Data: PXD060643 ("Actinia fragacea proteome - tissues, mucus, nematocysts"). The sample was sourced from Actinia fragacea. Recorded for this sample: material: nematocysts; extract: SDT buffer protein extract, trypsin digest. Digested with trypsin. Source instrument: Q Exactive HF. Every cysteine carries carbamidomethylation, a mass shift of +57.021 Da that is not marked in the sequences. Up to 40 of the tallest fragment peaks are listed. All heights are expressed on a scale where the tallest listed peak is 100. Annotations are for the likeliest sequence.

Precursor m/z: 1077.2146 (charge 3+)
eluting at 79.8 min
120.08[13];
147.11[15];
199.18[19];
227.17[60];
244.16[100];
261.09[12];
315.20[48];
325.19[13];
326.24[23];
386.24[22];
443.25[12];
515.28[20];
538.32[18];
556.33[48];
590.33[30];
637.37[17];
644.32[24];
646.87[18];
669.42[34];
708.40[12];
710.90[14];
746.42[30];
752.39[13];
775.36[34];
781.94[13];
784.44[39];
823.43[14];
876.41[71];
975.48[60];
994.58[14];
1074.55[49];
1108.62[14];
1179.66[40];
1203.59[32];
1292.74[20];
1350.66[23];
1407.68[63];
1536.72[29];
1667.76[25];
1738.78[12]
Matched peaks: y1 147.11, y2 244.16, y3 315.20, y4 386.24, y5 515.28, y6 644.32, y7 775.36, y8 876.41, y9 975.48, y10 1074.55, y11 1203.59, y12 1350.66, y13 1407.68, y14 1536.72, y15 1667.76, y16 1738.78, b2 227.17, b3 326.24, b5 556.33, b6 669.42, b7 784.44, b9 994.58, b10 1108.62, b11 1179.66, b12 1292.74, b5-H2O 538.32, a2 199.18, ME internal 261.09, PIN internal 325.19, LVTE internal 443.25, PINALQ internal 637.37, Imm-F 120.08
Possible sequences: {"ILVTEIDPINALQAAMEGFEVVTMEEAAPK": 0.99}
Modifications: none; Molecular formula: C143H233N33O47S2; Theoretical neutral mass: 3228.6298 Da; Precursor error: -2.4 ppm; Matched intensity: 88%; Bond coverage: 25 of 29; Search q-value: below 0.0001; Measured neutral mass: 3228.622 Da